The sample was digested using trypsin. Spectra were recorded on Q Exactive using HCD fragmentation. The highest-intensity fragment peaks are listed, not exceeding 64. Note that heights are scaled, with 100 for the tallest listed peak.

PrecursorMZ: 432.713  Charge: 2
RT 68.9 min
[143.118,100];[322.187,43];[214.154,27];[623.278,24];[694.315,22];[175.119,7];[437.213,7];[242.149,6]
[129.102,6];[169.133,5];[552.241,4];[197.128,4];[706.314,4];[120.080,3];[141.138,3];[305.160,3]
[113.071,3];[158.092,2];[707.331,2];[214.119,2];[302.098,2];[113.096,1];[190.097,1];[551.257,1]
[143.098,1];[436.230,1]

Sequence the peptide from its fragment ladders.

The uncharged mass of the precursor at m/z 432.713 (2+) is 863.411 Da.

The y series goes from the C-terminus, and its starting value is water plus a proton (19.018):
y1 175.119: +156.101 = R
y2 322.187: +147.068 = F
y3 437.213: +115.026 = D
y4 552.241: +115.028 = D
y5 623.278: +71.037 = A
y6 694.315: +71.037 = A
Between the last y ion and the whole peptide (MH+): 170.10 = L/I with the terminal +57.02

The sequence assigned to this spectrum is (+57.02)-LAADDFR, and its computed mass is 863.414 Da. Caveat: nothing in these steps tells L from I.

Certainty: probable
What each peak is: 120.080 Imm-F, 143.118 a(1)+, 158.092 y(1)-NH3+, 175.119 y(1)+, 214.154 a(2)+, 242.149 b(2)+, 302.098 internal ADD, 305.160 y(2)-NH3+, 322.187 y(2)+, 437.213 y(3)+, 552.241 y(4)+, 623.278 y(5)+, 694.315 y(6)+